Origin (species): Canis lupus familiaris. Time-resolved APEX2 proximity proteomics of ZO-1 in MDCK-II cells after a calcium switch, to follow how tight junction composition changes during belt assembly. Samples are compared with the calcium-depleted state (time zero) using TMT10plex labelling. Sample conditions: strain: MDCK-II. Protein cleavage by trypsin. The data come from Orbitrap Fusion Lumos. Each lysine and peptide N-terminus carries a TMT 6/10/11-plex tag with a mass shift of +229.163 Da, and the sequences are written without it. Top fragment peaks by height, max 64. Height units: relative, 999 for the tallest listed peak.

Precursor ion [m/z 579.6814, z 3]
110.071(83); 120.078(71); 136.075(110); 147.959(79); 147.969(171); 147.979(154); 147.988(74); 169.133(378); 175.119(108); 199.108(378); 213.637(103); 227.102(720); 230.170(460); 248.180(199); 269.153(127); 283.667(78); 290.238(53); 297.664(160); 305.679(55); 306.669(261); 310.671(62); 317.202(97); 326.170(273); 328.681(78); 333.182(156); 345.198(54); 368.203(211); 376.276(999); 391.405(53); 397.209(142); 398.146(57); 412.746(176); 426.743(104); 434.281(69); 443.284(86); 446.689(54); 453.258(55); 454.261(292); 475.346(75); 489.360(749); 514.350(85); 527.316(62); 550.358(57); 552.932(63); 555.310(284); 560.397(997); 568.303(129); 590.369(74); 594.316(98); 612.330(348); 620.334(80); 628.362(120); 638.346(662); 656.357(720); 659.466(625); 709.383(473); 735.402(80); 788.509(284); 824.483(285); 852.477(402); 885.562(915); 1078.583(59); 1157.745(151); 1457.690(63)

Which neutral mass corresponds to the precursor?
The value is 1736.022 Da, the product of (m/z − 1.00728) and 3.

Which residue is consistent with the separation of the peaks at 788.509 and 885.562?
With a residue mass of 97.053, proline (P) matches the gap of 97.053.

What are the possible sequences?
SHTTPVPEVALK
Match probability: 99%
Alternatives: none in contention

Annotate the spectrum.
376.276 (y1), 560.397 (y3), 885.562 (y6), 489.360 (y2), 227.102 (internal PE), 656.357 (b4), 638.346 (b4-18), 659.466 (y4), 230.170 (whole tag), 852.477 (b6), 199.108 (internal TP), 454.261 (b2), 824.483 (a6), 555.310 (b3), 788.509 (y5), 326.170 (internal VPE), 368.203 (b5-18(2+)), 397.209 (internal PEVA), 269.153 (b3-18(2+)), 628.362 (a4), 426.743 (b6(2+)), 317.202 (b1), 443.284 (y6(2+)), 110.071 (imm H), 735.402 (b5-18), 328.681 (b4(2+)), 434.281 (y6-18(2+)), 527.316 (a3), 1078.583 (b8)

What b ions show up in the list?
b1, b2, b3, b4, b6 and b8.

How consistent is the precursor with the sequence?
The calculated m/z equals 579.6819; accordingly, the error equals -0.8 ppm.

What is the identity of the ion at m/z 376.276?
The annotation at m/z 376.276 is y1, which stands for the last residue (K), charge 1+.